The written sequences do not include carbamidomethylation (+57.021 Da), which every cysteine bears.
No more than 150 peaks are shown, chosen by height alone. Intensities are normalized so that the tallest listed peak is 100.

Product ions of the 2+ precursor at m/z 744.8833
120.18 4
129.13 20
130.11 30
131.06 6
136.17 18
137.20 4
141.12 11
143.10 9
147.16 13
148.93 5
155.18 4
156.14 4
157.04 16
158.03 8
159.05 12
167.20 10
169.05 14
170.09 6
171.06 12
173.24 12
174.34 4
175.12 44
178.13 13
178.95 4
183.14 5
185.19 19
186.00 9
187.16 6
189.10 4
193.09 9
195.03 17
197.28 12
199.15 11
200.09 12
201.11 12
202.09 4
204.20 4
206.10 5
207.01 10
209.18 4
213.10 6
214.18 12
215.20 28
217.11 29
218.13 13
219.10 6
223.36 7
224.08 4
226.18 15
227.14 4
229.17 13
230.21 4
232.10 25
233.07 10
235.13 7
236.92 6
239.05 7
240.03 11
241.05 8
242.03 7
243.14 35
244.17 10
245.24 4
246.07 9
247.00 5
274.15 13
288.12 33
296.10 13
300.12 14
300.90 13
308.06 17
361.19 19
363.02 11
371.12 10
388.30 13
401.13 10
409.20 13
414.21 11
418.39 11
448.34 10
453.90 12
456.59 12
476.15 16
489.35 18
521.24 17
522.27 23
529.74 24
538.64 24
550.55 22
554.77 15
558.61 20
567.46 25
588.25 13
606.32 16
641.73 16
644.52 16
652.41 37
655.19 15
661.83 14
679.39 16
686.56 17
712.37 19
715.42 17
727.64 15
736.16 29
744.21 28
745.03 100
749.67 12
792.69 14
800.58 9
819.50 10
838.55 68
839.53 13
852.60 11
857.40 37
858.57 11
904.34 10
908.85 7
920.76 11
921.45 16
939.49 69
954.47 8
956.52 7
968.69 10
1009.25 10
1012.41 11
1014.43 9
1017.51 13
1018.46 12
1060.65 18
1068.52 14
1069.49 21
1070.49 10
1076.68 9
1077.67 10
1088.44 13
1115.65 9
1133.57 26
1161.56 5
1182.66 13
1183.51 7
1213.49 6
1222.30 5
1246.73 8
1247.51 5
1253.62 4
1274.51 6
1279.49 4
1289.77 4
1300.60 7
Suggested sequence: LEIGHTWYTAAAR - 99%
Mods: none
Formula: C68H101N19O19
Explained intensity: 25%
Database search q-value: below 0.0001
Order not shown by the fragments: L1-E2
Marked peaks:
136.17,immonium Y
159.05,immonium W
175.12,y1
215.20,a2
229.17,y2-NH3
243.14,b2
246.07,y2
388.30,y4
489.35,y5
538.64,y9²⁺
567.46,y10²⁺
652.41,y6
736.16,precursor-H2O²⁺
838.55,y7
839.53,y7 isotope
921.45,y8-H2O
939.49,y8
1076.68,y9
1133.57,y10
1246.73,y11

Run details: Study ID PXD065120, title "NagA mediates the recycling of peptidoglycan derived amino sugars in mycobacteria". The material is from Mycolicibacterium smegmatis. The digesting enzyme was trypsin. The measurements were made on Orbitrap Fusion. MS2 resolution: low (0.5 m/z tolerance).